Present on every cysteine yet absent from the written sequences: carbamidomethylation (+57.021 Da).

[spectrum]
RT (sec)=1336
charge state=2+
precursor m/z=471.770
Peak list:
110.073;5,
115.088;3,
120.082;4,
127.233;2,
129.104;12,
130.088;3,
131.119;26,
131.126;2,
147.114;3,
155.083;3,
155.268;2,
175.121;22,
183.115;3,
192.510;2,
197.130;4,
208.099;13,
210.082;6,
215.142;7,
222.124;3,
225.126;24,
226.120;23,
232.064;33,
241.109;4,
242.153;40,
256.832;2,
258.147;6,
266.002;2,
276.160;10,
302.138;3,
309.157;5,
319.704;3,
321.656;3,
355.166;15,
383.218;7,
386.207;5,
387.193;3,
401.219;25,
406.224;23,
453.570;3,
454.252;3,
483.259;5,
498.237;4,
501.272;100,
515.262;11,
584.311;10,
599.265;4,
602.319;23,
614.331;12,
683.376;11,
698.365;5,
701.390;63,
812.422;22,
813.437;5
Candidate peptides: {"IQVTPQEK": "99%"}
Monoisotopic mass: 941.5182 Da
Intensity explained: 63%
Backbone bonds with an ion: 5 of 7
Neutral mass: 941.525 Da
Order not shown by the fragments: I1-Q2, P5-Q6
Matched peaks: 147.114 is y1, 276.160 is y2, 501.272 is y4, 602.319 is y5, 701.390 is y6, 242.153 is b2, 129.104 is y1-18, 130.088 is y1-17, 258.147 is y2-18, 386.207 is y3-18, 387.193 is y3-17, 483.259 is y4-18, 584.311 is y5-18, 683.376 is y6-18, 812.422 is y7-17, 406.224 is y7-18^2+, 225.126 is b2-17, 226.120 is internal PQ, 355.166 is internal PQE

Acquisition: Sample organism: Homo sapiens. Fragmentation method: HCD.